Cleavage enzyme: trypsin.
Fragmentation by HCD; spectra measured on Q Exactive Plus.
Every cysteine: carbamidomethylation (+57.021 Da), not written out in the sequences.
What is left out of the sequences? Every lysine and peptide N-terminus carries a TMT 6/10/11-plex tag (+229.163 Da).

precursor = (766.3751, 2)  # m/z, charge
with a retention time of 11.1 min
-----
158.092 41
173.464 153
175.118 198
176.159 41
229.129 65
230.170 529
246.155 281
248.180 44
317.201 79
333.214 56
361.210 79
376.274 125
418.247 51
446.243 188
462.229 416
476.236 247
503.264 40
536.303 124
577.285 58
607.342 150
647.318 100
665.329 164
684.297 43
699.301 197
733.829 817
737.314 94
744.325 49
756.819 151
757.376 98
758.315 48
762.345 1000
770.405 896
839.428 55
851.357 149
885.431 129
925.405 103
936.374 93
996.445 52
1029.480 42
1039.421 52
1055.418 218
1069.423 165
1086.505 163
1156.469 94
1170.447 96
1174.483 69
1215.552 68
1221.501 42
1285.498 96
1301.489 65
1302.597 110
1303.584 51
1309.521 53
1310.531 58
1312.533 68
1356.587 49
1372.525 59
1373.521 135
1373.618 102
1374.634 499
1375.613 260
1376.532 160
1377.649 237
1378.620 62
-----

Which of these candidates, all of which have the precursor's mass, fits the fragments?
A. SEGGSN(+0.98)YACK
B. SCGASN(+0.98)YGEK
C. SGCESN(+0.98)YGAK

A, that is, SEGGSN(+0.98)YACK.

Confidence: high
Fragment ions: 230.170 -> whole tag | 317.201 -> b(1)+ | 376.274 -> y(1)+ | 418.247 -> a(2)+ | 446.243 -> b(2)+ | 503.264 -> b(3)+ | 536.303 -> y(2)+ | 607.342 -> y(3)+ | 647.318 -> b(5)+ | 757.376 -> prec-H2O++ | 762.345 -> b(6)+ | 770.405 -> y(4)+ | 885.431 -> y(5)+ | 925.405 -> b(7)+ | 996.445 -> b(8)+ | 1029.480 -> y(7)+ | 1086.505 -> y(8)+ | 1156.469 -> b(9)+ | 1215.552 -> y(9)+